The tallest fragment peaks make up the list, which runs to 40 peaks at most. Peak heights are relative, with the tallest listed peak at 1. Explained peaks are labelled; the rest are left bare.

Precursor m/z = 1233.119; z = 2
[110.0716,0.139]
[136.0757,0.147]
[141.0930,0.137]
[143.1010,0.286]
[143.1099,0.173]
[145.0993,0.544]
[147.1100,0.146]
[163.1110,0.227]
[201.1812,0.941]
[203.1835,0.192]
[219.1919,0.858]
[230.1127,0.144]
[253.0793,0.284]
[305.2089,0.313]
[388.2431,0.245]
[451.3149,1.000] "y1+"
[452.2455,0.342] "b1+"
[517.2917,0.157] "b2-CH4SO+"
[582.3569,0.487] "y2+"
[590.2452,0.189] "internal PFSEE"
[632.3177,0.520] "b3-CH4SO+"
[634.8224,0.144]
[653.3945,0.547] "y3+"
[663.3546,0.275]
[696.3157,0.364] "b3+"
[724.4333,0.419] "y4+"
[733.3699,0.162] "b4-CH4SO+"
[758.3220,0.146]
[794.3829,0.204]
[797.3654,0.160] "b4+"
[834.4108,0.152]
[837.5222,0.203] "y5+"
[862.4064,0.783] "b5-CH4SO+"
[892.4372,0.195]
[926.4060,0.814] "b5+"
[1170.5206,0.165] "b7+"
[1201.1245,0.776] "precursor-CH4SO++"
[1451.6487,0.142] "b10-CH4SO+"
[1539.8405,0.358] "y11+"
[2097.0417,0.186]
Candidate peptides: {"[iTRAQ8plex]-M[Oxidation]EDTEPFSEELLAAMK[iTRAQ8plex]": 0.99}
Modifications: an iTRAQ 8-plex tag on the N-terminus, oxidation on M1 and an iTRAQ 8-plex tag on K16
Molecular formula: C93[13C]14H173N23[15N]2O36S2
Matched intensity: 56%
Cleavages seen: 10 of 15
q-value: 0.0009
Measured neutral mass: 2464.223 Da
Residues the ladder does not order: E2-D3, P6-F7, S8-L11

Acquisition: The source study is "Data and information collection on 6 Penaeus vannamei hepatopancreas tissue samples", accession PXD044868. This one is from Penaeus vannamei. Sample details: material: hepatopancreas; treatment: white spot syndrome virus infection; time: 12 h post infection. The proteins had been digested by trypsin. Which instrument? Q Exactive HF.